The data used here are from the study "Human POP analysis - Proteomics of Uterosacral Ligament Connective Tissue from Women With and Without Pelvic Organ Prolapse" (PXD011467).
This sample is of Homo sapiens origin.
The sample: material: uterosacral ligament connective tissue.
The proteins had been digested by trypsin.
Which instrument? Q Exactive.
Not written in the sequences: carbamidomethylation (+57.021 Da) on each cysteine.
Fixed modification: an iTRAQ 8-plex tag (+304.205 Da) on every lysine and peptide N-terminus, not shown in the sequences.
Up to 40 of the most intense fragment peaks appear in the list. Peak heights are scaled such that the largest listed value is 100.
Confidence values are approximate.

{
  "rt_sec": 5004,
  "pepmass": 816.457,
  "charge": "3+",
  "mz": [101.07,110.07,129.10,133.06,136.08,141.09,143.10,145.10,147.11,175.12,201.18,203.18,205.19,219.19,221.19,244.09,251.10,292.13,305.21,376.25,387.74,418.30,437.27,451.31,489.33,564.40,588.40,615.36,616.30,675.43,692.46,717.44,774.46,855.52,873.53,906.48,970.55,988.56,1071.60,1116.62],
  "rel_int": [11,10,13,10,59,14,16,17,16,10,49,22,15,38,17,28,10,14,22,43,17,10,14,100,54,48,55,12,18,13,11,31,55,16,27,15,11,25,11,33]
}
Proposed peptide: ALVEGVDQLFTDYQIK (0.99)
Formula: C98[13C]14H179N25[15N]2O33; Bond coverage: 14 of 15; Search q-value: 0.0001; Source protein: Complement C5 (C5, P01031); Position in protein: 1441-1456; Measured neutral mass: 2446.349 Da; Order not fixed by the main ion series: L9-F10
Labelled peaks: 101.07 is immonium Q, 136.08 is immonium Y, 244.09 is internal DQ, 292.13 is internal YQ, 305.21 is whole tag, 376.25 is b1, 451.31 is y1, 489.33 is b2, 564.40 is y2, 588.40 is b3, 675.43 is y3-17, 692.46 is y3, 717.44 is b4, 774.46 is b5, 855.52 is y4, 873.53 is b6, 970.55 is y5, 988.56 is b7, 1071.60 is y6, 1116.62 is b8